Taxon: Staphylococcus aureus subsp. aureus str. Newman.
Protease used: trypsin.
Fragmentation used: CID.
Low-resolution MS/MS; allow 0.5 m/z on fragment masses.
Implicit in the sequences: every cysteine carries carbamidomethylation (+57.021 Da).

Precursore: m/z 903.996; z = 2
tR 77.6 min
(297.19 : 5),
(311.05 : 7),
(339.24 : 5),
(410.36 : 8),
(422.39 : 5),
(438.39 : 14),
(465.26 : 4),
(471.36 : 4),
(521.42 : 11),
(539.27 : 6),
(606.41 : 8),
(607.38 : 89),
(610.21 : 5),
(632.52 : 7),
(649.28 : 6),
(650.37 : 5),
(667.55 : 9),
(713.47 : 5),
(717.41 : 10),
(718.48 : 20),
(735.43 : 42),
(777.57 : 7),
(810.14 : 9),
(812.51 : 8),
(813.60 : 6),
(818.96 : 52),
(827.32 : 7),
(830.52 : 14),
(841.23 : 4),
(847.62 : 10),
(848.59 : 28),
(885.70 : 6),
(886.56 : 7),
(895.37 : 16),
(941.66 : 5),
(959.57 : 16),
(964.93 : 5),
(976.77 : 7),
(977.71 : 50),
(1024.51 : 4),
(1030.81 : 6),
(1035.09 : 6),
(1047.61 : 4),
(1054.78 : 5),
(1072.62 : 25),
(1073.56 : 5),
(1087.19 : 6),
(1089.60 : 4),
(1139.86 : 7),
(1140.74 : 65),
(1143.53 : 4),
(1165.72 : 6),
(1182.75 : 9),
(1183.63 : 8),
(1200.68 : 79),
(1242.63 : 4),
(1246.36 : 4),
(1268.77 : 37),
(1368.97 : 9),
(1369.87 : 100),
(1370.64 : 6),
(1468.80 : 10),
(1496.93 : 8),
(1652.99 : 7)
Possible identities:
1. IGPAVTQYEIQPAQGVK(+8) [0.99]
Mods: a heavy SILAC label on K17 | Calculated monoisotopic mass: 1805.9767 Da | Matched intensity: 82% | Bonds covered: 13 of 16 | Protein match: DNA translocase FtsK (ftsK, P64164) | Residues whose order the peaks leave open: P3-A4, P12-A13, G15-V16
Fragment ions:
| m/z | ion |
|---|---|
| 339.24 | b4 |
| 410.36 | a5 |
| 422.39 | y4-NH3 |
| 438.39 | b5 |
| 521.42 | b6-H2O |
| 539.27 | b6 |
| 607.38 | y6 |
| 667.55 | b7 |
| 717.41 | y7-H2O |
| 718.48 | y7-NH3 |
| 735.43 | y7 |
| 810.14 | y15-H2O^2 |
| 812.51 | b8-H2O |
| 818.96 | y15^2 |
| 830.52 | b8 |
| 847.62 | y16^2 |
| 848.59 | y8 |
| 895.37 | parent-H2O^2 |
| 941.66 | b9-H2O |
| 959.57 | b9 |
| 977.71 | y9 |
| 1054.78 | b10-H2O |
| 1072.62 | b10 |
| 1073.56 | b10 M+1 |
| 1140.74 | y10 |
| 1182.75 | b11-H2O |
| 1200.68 | b11 |
| 1268.77 | y11 |
| 1368.97 | b13 |
| 1369.87 | y12 |
| 1468.80 | y13 |
| 1496.93 | b14 |
| 1652.99 | b16 |